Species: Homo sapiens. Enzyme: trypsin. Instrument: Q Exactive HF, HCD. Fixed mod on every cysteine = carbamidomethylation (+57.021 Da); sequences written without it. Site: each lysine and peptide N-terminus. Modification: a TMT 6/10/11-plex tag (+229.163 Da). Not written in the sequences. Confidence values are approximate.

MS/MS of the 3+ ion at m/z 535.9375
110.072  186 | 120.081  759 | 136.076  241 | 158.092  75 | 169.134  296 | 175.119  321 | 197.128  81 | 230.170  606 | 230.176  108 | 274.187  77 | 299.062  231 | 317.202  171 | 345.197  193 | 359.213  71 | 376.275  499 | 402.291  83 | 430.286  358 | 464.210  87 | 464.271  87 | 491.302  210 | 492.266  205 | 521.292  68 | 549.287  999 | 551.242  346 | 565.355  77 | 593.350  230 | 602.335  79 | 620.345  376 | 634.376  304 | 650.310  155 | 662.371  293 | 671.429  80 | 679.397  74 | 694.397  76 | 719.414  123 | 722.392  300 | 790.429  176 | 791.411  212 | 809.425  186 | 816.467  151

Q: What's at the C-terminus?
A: Arginine (R).

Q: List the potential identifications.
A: SLYESFVSSSDR
Confidence in the match: 99%

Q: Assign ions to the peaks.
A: [(120.081, "immonium F"), (136.076, "immonium Y"), (158.092, "y1-NH3"), (175.119, "y1"), (230.170, "intact tag"), (317.202, "b1"), (402.291, "a2"), (430.286, "b2"), (464.210, "y4"), (551.242, "y5"), (565.355, "a3"), (593.350, "b3"), (650.310, "y6"), (694.397, "a4"), (722.392, "b4"), (791.411, "b5-H2O"), (809.425, "b5")]
Likely co-fragmented peptide: DFGIQPVEDK, 3+, precursor 535.97. Ions: y1 376.275, y2 491.302, b2 492.266, b3 549.287, y3 620.345, b4 662.371, y4 719.414, b5 790.429, y5 816.467